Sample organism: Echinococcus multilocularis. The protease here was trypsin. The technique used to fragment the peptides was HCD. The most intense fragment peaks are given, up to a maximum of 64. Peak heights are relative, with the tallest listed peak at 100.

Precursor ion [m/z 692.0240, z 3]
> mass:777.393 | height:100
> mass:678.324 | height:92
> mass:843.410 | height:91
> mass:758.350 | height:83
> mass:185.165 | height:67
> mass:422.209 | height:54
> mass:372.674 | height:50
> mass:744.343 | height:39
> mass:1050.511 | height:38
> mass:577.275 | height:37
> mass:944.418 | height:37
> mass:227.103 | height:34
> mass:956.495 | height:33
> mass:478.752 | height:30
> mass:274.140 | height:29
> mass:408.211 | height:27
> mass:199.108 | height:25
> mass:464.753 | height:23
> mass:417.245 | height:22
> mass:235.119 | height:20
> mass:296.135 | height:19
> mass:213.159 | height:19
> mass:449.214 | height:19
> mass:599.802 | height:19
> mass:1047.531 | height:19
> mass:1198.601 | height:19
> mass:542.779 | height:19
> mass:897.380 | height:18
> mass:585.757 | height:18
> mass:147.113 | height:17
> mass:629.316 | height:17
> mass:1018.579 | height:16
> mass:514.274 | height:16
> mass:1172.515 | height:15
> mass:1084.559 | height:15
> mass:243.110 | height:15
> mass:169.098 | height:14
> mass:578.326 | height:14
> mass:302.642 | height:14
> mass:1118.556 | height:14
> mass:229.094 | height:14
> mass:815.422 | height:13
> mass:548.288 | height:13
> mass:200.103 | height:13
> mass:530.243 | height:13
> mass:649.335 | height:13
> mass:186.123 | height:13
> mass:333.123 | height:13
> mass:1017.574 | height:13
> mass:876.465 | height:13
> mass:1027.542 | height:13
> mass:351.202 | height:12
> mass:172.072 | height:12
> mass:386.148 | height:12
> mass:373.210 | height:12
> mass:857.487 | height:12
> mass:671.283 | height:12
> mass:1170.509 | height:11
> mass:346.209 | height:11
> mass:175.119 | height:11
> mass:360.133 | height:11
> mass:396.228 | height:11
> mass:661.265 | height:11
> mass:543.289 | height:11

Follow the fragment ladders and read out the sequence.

A precursor at m/z 692.0240 with charge 3+ means a neutral mass of 2073.050 Da.

y ladder, read from the C-terminal end, beginning with water plus a proton (19.018):
y1 147.113: +128.095 = K
y3 346.209: +199.096 = maybe A + Q; order not shown
y4 417.245: +71.036 = A
y5 577.275: +160.030 = C(+57.02)
y6 678.324: +101.049 = T
y7 777.393: +99.069 = V
y8 876.465: +99.072 = V
y10 1047.531: +171.066 = maybe G + N; order not shown
y11 1118.556: +71.025 = A
Intact peptide (MH+) less the final y ion: 955.50 = a stretch of undetermined residues

b ions, from the N-terminus, starting at a proton (1.007):
b? 296.135: +295.128 = a stretch of undetermined residues
b? 530.243: +234.108 = maybe A + Y, or F + S, or H + P; order not shown
b? 629.316: +99.073 = V
b? 744.343: +115.027 = D
b? 843.410: +99.067 = V
b? 956.495: +113.085 = L/I
b? 1084.559: +128.064 = maybe Q, or A + G; order not shown
b? 1198.601: +114.042 = N

The complement of y 1047.531 lies 57.03 from b 1084.559: G

These singly charged ions give only part of the sequence: <gap 295.128><gap 234.108>VDVLAGNVVTC(+57.02)A<gap 199.096>K. Read L as L or I.

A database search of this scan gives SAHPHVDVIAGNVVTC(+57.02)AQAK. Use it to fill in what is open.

Gap 295.128 -> SAH (295.128)
Gap 234.108 -> PH (234.112)
Gap 199.096 -> QA (199.096)
Its calculated mass is 2073.043 Da, and the precursor gives 2073.050.

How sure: 99%
Peak assignments: 147.113 (y1 +K); 346.209 (y3 +QA); 417.245 (y4 +A); 577.275 (y5 +C(+57.02)); 678.324 (y6 +T); 777.393 (y7 +V); 876.465 (y8 +V); 1047.531 (y10 +GN); 1118.556 (y11 +A); 296.135 (b3 +SAH); 530.243 (b5 +PH); 629.316 (b6 +V); 744.343 (b7 +D); 372.674 (b7^2); 843.410 (b8 +V); 422.209 (b8^2); 956.495 (b9 +I); 478.752 (b9^2); 514.274 (b10^2 +A); 1084.559 (b11 +G); 542.779 (b11^2); 1198.601 (b12 +N); 599.802 (b12^2); 649.335 (b13^2 +V); 172.072 (internal GN); 185.165 (internal VI-CO); 200.103 (internal AQ); 213.159 (internal VI); 235.119 (internal HP); 243.110 (internal AGN); 333.123 (internal TC(+57.02)A); 360.133 (internal C(+57.02)AQ); 449.214 (internal PHVD)